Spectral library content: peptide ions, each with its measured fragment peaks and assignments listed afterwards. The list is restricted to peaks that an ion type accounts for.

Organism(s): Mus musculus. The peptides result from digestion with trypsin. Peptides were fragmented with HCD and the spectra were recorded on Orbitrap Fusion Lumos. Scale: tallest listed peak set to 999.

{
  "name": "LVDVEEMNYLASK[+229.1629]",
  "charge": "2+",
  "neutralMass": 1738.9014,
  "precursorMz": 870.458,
  "mz": [136.076, 185.165, 187.107, 201.123, 213.160, 215.103, 229.118, 230.170, 231.097, 241.082, 246.090, 250.118, 259.092, 261.090, 278.113, 314.171, 328.187, 344.145, 357.123, 358.161, 372.122, 375.134, 376.276, 390.133, 391.197, 399.260, 409.154, 427.255, 443.214, 445.297, 463.308, 473.188, 534.345, 538.197, 556.297, 647.429, 685.341, 810.492, 907.508, 924.534, 1038.549, 1055.575, 1166.606, 1167.588, 1184.617, 1295.648, 1296.635, 1313.659, 1412.727, 1527.753],
  "intensity": [48, 413, 336, 43, 238, 214, 115, 456, 32, 64, 86, 62, 164, 32, 73, 61, 696, 171, 53, 81, 56, 53, 444, 42, 60, 83, 63, 48, 53, 35, 802, 170, 999, 36, 42, 835, 35, 444, 79, 456, 47, 317, 42, 47, 219, 38, 31, 185, 33, 43],
  "assignment": ["immonium Y", "a2", "VD-CO internal", "VE-CO internal", "b2", "VD internal", "VE internal", "intact tag", "EE-CO internal", "EE-H2O internal", "MN internal", "NY-CO internal", "EE internal", "EM internal", "NY internal", "VDV internal", "b3", "DVE internal", "EMN-H2O internal", "VEE internal", "EEM-H2O internal", "EMN internal", "y1", "EEM internal", "NYL internal", "a4", "MNY internal", "b4", "VDVE internal", "y2-H2O", "y2", "DVEE internal", "y3", "EMNY internal", "b5", "y4", "b6", "y5", "y6-NH3", "y6", "y7-NH3", "y7", "y8-H2O", "y8-NH3", "y8", "y9-H2O", "y9-NH3", "y9", "y10", "y11"]
}
Match probability: 99%

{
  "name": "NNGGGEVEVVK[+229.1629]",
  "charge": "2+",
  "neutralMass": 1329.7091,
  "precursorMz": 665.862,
  "mz": [172.072, 187.071, 201.098, 201.123, 212.066, 229.093, 229.118, 230.170, 244.092, 269.088, 286.114, 301.114, 326.109, 376.276, 383.131, 475.344, 512.173, 529.199, 574.412, 611.242, 685.444, 703.455, 740.285, 802.523, 913.554, 931.565, 988.588, 1045.608, 1102.630],
  "intensity": [54, 150, 34, 38, 202, 246, 101, 253, 75, 154, 77, 64, 42, 923, 47, 894, 61, 34, 703, 36, 184, 999, 38, 599, 39, 123, 147, 170, 169],
  "assignment": ["NG internal", "GE internal", "a2", "EV-CO internal", "b2-NH3", "b2", "EV internal", "intact tag", "GGE internal", "b3-NH3", "b3", "GGGE internal", "b4-NH3", "y1", "b5-NH3", "y2", "b6-NH3", "b6", "y3", "b7-NH3", "y4-H2O", "y4", "b8-NH3", "y5", "y6-H2O", "y6", "y7", "y8", "y9"]
}
Match probability: 99%

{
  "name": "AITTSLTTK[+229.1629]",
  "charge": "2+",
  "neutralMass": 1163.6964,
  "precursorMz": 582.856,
  "mz": [157.134, 171.076, 173.128, 175.108, 185.092, 185.128, 187.144, 189.087, 197.129, 201.123, 203.103, 215.139, 230.170, 268.166, 272.124, 284.161, 286.176, 290.135, 302.171, 369.213, 376.276, 380.742, 456.245, 459.313, 477.324, 560.361, 578.371, 673.445, 691.455, 760.477, 778.487, 861.522, 879.534, 962.571, 980.582],
  "intensity": [368, 30, 52, 53, 151, 190, 17, 16, 26, 24, 54, 44, 158, 93, 126, 42, 85, 16, 20, 54, 370, 43, 56, 20, 519, 47, 999, 45, 406, 54, 459, 32, 208, 31, 164],
  "assignment": ["a2", "TS-H2O internal", "SL-CO internal", "TT-CO internal", "TT-H2O internal", "b2", "IT-CO internal", "TS internal", "IT-H2O internal", "SL internal", "TT internal", "IT internal", "intact tag", "b3-H2O", "TTS-H2O internal", "TSL-H2O internal", "b3", "TTS internal", "TSL internal", "b4-H2O", "y1", "y5-H2O++", "b5-H2O", "y2-H2O", "y2", "y3-H2O", "y3", "y4-H2O", "y4", "y5-H2O", "y5", "y6-H2O", "y6", "y7-H2O", "y7"]
}
Match probability: 99%